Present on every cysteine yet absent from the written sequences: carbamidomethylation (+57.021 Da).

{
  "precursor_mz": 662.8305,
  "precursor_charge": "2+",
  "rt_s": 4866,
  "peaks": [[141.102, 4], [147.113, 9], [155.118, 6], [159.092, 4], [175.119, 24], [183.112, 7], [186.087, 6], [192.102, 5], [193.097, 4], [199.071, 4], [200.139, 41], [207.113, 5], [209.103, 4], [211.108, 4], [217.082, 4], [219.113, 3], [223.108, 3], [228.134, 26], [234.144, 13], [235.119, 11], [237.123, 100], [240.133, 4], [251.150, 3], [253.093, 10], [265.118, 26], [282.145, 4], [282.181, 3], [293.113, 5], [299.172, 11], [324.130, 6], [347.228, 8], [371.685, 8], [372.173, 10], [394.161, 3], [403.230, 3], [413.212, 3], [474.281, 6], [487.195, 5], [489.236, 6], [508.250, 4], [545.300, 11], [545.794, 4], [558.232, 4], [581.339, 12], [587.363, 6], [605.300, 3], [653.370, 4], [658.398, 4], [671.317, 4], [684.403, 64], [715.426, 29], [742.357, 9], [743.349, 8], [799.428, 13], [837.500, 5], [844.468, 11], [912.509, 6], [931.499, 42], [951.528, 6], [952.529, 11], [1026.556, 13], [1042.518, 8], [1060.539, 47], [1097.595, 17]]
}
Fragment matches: 175.119 y1; 474.281 y3; 587.363 y4; 658.398 y5; 715.426 y6; 844.468 y7; 931.499 y8; 1060.539 y9; 265.118 b2; 394.161 b3; 1042.518 y9-H2O; 237.123 a2; 199.071 int ES-H2O; 217.082 int ES; 293.113 int YE; 159.092 immonium W
Assignment: TYESEGALWLR - 99%
Formula: C60H89N15O19
Theoretical neutral mass: 1323.6459 Da
Precursor error: +0.4 ppm
Matched intensity: 43%
Bonds covered: 8 of 10
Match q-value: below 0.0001
From protein: Arginine--tRNA ligase (argS, Q1LS94)
Taxon: Cupriavidus metallidurans
Residues whose order the peaks leave open: T1-Y2, W9-L10

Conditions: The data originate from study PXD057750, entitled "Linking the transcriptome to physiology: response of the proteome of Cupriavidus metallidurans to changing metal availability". The sample under study is from Cupriavidus metallidurans CH34. Conditions of this sample: medium: Tris-buffered mineral salt medium with sodium gluconate. Digestion of the proteins employed trypsin. Spectra were acquired by HCD fragmentation; the instrument was Orbitrap Exploris 480.